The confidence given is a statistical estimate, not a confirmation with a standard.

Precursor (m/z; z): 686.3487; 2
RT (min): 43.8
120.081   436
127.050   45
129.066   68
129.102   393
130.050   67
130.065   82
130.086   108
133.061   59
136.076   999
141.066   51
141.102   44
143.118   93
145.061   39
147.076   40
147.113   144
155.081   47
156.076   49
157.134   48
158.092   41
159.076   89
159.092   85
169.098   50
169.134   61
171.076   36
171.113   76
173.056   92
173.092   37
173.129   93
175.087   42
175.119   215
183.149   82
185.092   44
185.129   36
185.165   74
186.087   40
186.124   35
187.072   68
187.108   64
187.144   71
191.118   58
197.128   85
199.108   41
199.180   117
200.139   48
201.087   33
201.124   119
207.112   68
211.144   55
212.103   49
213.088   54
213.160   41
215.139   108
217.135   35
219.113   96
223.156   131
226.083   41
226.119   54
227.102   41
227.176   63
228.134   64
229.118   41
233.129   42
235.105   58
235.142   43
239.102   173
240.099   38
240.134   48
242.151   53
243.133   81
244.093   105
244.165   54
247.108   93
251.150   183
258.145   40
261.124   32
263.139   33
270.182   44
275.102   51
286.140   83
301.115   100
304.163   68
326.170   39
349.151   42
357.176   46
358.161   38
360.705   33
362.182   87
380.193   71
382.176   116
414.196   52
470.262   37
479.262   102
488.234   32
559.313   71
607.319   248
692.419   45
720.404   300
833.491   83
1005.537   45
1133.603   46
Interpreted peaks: y2 = 239.102 | b2 = 251.150 | b3 = 380.193 | b4 = 479.262 | b5 = 607.319 | b6 = 720.404 | b6²⁺ = 360.705 | b7 = 833.491 | b9 = 1005.537 | b10 = 1133.603 | y3-H2O = 349.151 | b3-H2O = 362.182 | a2 = 223.156 | int(LGD) = 286.140 | int(GDQ) = 301.115 | int(EVQ) = 357.176 | int(LGDQ) = 414.196 | int(IEVQ) = 470.262 | imm(Y) = 136.076
Proposed peptides:
1) HIEVQILGDQYG - secure
Modified residues: none
Molecular formula: C61H94N16O20
Monoisotopic mass: 1370.6830 Da
Precursor mass error: -0.1 ppm

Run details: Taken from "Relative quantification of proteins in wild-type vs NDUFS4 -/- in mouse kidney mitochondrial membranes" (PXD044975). The analysed material came from Mus musculus. The study examines how loss of complex I subunit NDUFS4, in a mouse model of Leigh syndrome, affects complex I structure, assembly and function. This dataset gives label-free relative quantification of proteins in kidney mitochondrial membranes from wild-type and ndufs4 knockout littermates, with repeated injections of one sample per genotype. Recorded for this sample: material: kidney mitochondrial membranes; genotype: wild type; health: healthy; time: age 4-5 weeks. The peptides come from proteins digested with trypsin. Note that the data were acquired on Q Exactive HF with HCD fragmentation.